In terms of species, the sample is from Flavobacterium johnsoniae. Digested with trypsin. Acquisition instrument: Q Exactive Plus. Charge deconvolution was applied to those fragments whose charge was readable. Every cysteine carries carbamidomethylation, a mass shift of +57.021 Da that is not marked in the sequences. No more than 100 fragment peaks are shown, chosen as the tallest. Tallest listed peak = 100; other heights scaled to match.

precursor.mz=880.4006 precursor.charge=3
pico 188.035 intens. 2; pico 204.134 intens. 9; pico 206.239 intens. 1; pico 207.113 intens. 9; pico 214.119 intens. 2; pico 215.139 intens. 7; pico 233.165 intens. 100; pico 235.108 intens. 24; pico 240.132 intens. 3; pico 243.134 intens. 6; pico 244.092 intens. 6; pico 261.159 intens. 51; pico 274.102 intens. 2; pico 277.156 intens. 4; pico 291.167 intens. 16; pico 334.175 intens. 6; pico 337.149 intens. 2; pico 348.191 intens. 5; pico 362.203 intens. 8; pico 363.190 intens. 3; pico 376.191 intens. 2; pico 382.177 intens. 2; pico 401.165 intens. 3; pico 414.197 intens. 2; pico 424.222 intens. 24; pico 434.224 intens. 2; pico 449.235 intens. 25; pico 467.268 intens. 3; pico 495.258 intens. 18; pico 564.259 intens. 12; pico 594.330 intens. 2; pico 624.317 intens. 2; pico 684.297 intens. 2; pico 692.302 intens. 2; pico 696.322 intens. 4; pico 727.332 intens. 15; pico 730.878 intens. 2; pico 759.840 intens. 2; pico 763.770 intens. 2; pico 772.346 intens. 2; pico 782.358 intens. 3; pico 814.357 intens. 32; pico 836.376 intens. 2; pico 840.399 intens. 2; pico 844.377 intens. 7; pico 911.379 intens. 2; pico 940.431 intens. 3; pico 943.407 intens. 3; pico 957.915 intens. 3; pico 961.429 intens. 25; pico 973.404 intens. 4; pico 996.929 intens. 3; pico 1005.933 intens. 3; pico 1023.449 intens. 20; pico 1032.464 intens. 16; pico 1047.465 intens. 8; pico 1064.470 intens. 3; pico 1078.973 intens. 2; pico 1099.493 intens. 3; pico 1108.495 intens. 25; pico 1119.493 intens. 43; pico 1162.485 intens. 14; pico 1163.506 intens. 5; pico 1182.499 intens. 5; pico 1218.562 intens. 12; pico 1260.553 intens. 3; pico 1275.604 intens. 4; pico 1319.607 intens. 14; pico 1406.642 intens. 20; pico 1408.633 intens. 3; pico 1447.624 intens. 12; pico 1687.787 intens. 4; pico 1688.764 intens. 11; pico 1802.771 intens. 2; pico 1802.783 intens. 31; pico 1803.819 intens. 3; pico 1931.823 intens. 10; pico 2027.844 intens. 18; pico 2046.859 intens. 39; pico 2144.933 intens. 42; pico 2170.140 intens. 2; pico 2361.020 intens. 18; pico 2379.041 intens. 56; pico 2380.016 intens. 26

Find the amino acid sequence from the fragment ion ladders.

At charge 3+, a precursor m/z of 880.4006 gives a neutral mass of 2638.180 Da.

Reading the y ions from the C-terminus, with water plus a proton (19.018) as the start:
y2 204.134: +185.116 = maybe G + K; order not shown
y3 291.167: +87.033 = S
y4 362.203: +71.036 = A
y5 449.235: +87.032 = S
y6 564.259: +115.024 = D
y7 727.332: +163.073 = Y
y8 814.357: +87.025 = S
y9 961.429: +147.072 = F
y10 1032.464: +71.035 = A
y11 1119.493: +87.029 = S
y12 1218.562: +99.069 = V
y13 1319.607: +101.045 = T
y14 1406.642: +87.035 = S
y(n) 1802.783: +396.141 = a gap that this step does not resolve
y(n) 1931.823: +129.040 = E
y(n) 2144.933: +213.110 = maybe G + R, or N + V; order not shown
y(n) 2379.041: +234.108 = maybe A + Y, or F + S, or H + P; order not shown
Intact peptide (MH+) less the final y ion: 260.15 = maybe F + L/I; order not shown

In the b series, reading runs from the N-terminus and begins at a proton (1.007):
b2 261.159: +260.152 = maybe F + L/I; order not shown
b3 424.222: +163.063 = Y
b4 495.258: +71.036 = A
b5 594.330: +99.072 = V

b 594.330 plus y 1931.823 differs from the neutral mass plus two protons by 114.04 = N

Reading, N- to C-terminus: {260.152}YAVNE{396.141}STVSAFSYDSAS{185.116} (unresolved stretches are given as masses).

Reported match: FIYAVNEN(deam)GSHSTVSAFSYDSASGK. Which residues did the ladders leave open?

260.152: FI, 260.152 by calculation
396.141: N(deam)GSH, 396.139 by calculation
185.116: GK, 185.116 by calculation
Peptide mass: 2638.182 Da (calculated).

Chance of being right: 0.98
Explained peaks: 233.165: a2; 2379.041: y23; 261.159: b2; 1119.493: y11; 2144.933: y21; 814.357: y8; 1802.783: y18; 449.235: y5; 1108.495: y22++; 961.429: y9; 424.222: b3; 235.108: int YA; 1406.642: y14; 1023.449: y20++; 2361.020: y23-H2O; 2027.844: y20-H2O; 495.258: b4; 291.167: y3; 1032.464: y10; 727.332: y7; 1319.607: y13; 564.259: y6; 1218.562: y12; 1931.823: y19; 204.134: y2; 207.113: int YA-CO; 362.203: y4; 844.377: y17++; 334.175: int YAV; 244.092: int NE; 348.191: int IYA; 277.156: int IY; 467.268: a4; 1064.470: y21-NH3++; 943.407: y9-H2O; 957.915: y19-NH3++; 1099.493: y22-H2O++; 594.330: b5; 772.346: y15++; 214.119: int VN; 414.197: int AVNE; 274.102: int DSA